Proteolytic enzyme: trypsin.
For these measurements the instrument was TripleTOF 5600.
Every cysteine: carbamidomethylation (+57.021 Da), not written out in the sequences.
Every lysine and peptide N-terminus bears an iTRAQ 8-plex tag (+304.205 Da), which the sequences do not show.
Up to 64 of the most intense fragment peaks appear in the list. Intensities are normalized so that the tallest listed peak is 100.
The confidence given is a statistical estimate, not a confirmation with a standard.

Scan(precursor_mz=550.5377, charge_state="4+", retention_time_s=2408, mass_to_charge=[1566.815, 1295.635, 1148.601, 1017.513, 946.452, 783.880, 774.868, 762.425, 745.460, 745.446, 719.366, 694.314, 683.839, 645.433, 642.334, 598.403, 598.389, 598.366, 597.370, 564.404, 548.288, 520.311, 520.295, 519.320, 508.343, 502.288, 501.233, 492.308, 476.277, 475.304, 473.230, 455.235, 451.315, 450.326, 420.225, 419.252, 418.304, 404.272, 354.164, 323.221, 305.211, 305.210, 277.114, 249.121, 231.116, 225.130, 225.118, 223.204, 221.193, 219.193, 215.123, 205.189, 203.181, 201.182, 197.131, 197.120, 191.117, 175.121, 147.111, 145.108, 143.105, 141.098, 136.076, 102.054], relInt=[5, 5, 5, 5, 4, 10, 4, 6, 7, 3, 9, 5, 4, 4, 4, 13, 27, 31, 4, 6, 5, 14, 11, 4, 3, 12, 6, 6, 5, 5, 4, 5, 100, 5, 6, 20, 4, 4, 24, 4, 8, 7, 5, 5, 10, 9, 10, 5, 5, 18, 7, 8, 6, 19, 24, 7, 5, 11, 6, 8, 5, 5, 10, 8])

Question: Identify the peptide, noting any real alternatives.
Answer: NTLEAAFNAEFNEIRR, probability 99%

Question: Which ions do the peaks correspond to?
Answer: 175.121 y1, 1148.601 y9, 1295.635 y10, 683.839 y11++, 719.366 y12++, 783.880 y13++, 419.252 b1, 520.311 b2, 762.425 b4, 946.452 y7-NH3, 1017.513 y8-NH3, 774.868 y13-H2O++, 502.288 b2-H2O, 492.308 a2, 102.054 immonium E, 305.210 cleaved tag

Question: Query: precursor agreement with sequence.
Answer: Error in ppm: -7.7 (calculated m/z 550.5419).

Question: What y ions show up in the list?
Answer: y1, y9, y10, y11, y12 and y13.

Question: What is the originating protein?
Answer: Allergen Ara h 1, clone P17 (P43237), residues 313 to 328 (other genes whose proteins hold it: 6).